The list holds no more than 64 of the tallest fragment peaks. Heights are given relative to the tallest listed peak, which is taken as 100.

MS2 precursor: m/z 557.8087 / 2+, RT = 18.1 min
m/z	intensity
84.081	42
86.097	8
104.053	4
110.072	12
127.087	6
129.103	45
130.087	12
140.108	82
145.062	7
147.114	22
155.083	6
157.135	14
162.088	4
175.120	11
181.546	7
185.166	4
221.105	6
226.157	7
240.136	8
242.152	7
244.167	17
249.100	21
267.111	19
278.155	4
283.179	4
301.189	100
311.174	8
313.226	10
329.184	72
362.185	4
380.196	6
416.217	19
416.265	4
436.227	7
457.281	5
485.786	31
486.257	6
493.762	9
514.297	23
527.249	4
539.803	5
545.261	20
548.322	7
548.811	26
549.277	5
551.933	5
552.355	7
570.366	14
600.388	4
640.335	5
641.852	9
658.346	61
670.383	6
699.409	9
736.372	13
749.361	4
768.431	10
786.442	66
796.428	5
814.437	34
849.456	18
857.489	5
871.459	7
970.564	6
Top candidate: SGK(+56.03)KLEDGPK
ID confidence: 90%
Calculated mass: 1113.6030 Da
Precursor mass error: -0.1 ppm
Intensity explained: 70%
Order not fixed by the main ion series: none
What each peak is: 301.189 -> y3; 329.184 -> b3; 786.442 -> y7; 658.346 -> y6; 129.103 -> y1-H2O; 84.081 -> imm. K-NH3; 814.437 -> b7; 485.786 -> y8^2; 548.811 -> prec-H2O^2; 514.297 -> y9^2; 147.114 -> y1; 545.261 -> y5; 416.217 -> y4; 244.167 -> y2; 570.366 -> b5; 130.087 -> y1-NH3; 768.431 -> y7-H2O; 313.226 -> internal-K(+56.03)K; 699.409 -> b6; 86.097 -> imm. L/I; 311.174 -> b3-H2O; 552.355 -> b5-H2O; 145.062 -> b2; 242.152 -> internal-GK(+56.03); 226.157 -> y2-H2O; 871.459 -> b8; 155.083 -> internal-GP; 970.564 -> y8; 486.257 -> internal-KLED; 127.087 -> internal-GP-CO; 640.335 -> y6-H2O; 796.428 -> b7-H2O; 457.281 -> b4; 527.249 -> y5-H2O; 283.179 -> y3-H2O

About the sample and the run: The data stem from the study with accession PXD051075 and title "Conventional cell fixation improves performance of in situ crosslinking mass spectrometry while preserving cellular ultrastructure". The study covers Escherichia coli and Homo sapiens. Experimental condition: strain: A549; material: cells; treatment: no fixation; dose: 1 mM labeling reagent; time: 30 min labeling; medium: Ham's F-12K with 10% FBS. Digestion of the proteins employed trypsin. These are HCD spectra acquired on Orbitrap Eclipse.